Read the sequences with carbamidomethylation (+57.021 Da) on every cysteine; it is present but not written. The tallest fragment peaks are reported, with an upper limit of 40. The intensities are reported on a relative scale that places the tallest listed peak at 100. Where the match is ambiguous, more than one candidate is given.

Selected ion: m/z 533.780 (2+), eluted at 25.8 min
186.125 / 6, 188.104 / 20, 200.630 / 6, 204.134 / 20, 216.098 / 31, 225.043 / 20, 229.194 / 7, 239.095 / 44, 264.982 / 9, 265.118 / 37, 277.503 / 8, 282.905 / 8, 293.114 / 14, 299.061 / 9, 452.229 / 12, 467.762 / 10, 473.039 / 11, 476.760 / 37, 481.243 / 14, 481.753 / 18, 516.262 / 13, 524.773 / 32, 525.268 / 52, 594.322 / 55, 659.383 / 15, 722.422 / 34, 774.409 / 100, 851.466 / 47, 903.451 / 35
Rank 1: NTEKLNYGK (99%)
Modifications: none
Calculated mass: 1065.5455 Da
Matched intensity: 48%
From protein: Calsyntenin-1 (CLSTN1, O94985)
Organism: Homo sapiens
Neutral mass: 1065.545 Da
Order not fixed by the main ion series: N6-Y7, G8-K9
Assigned peaks: 186.13 [y2-H2O+]; 188.10 [a2+]; 204.13 [y2+]; 216.10 [b2+]; 476.76 [y8++]; 481.24 [y4+]; 524.77 [precursor-H2O++]; 525.27 [precursor-NH3++]; 594.32 [y5+]; 722.42 [y6+]; 851.47 [y7+]

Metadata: Sample organism: Homo sapiens. Recorded for this sample: material: cerebrospinal fluid microvesicles. Digest: trypsin. Fragmented using HCD.